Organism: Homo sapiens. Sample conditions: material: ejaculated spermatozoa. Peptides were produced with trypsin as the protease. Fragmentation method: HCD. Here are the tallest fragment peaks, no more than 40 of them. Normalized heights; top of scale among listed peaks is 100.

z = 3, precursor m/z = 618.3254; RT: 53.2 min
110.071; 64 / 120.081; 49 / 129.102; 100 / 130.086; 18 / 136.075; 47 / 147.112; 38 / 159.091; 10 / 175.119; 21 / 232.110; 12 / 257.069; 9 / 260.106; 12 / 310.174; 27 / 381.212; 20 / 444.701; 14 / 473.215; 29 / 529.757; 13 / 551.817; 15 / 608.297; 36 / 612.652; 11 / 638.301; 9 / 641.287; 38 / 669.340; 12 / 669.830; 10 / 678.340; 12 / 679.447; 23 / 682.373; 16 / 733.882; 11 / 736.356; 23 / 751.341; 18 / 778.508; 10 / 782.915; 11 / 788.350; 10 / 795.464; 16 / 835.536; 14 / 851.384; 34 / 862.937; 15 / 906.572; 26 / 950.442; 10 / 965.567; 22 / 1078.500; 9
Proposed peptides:
1. KC(+57.02)VFSEHGLLTTVAYK 99%
PTMs: carbamidomethylation on C2
Precursor error: -0.5 ppm
Intensity explained: 65%
Bond coverage: 10 of 15
Species: Homo sapiens
Precursor neutral mass: 1851.954 Da
Residues the ladder does not order: V3-E6, T11-V13
Fragment annotation: 147.112 y1 +K, 310.174 y2 +Y, 381.212 y3 +A, 682.373 y6 +TTV, 795.464 y7 +L, 965.567 y9 +GL, 551.817 y10++ +H, 782.915 y14++, 862.937 y15++ +C(+57.02), 751.341 b6, 444.701 b7++ +H, 473.215 b8++ +G, 529.757 b9++ +L, 129.102 y1-H2O, 130.086 y1-NH3, 678.340 b12-H2O++, 612.652 parent-NH3+++, 232.110 internal C(+57.02)V-CO, 260.106 internal C(+57.02)V, 110.071 immonium H, 120.081 immonium F, 136.075 immonium Y